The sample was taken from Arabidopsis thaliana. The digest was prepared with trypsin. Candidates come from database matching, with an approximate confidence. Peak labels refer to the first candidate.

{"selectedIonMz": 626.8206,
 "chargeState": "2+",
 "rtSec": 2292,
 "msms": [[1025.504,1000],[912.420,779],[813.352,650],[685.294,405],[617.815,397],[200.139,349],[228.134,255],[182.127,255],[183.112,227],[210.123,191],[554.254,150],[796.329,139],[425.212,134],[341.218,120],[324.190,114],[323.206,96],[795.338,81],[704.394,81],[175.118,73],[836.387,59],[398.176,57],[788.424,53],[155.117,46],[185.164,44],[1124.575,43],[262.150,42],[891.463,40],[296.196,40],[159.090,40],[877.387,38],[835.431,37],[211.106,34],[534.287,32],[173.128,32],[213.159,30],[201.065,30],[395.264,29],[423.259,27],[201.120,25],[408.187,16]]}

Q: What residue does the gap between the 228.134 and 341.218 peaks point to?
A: Spacing 113.084 -> leucine or isoleucine (L/I), residue mass 113.084.

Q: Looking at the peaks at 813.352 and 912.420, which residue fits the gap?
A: Subtraction gives 99.068, which matches the residue mass of valine (V) (99.068).

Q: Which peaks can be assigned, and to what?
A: y1 +R = 175.118, y2 +S = 262.150, y3 +Y = 425.212, y4 +E = 554.254, y5 +M = 685.294, y6 +Q = 813.352, y7 +V = 912.420, y8 +I = 1025.504, y9 +V = 1124.575, b2 +QV = 228.134, b3 +I = 341.218, y3-NH3 = 408.187, y6-H2O = 795.338, y6-NH3 = 796.329, y6-H2O++ = 398.176, b2-H2O = 210.123, b2-NH3 = 211.106, b3-H2O = 323.206, b3-NH3 = 324.190, b4-NH3 = 423.259, a2 = 200.139, p-H2O++ = 617.815, internal VI-CO = 185.164, internal VI = 213.159

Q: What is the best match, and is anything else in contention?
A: {"QVIVQMEYSR": "99%"}

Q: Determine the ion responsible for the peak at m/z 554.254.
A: m/z 554.254, ion y4, the last 4 residues (EYSR), charge 1+.

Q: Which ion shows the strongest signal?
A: m/z 1025.504 represents y8, namely the last 8 residues (IVQMEYSR), charge 1+.

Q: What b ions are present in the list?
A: b2 and b3.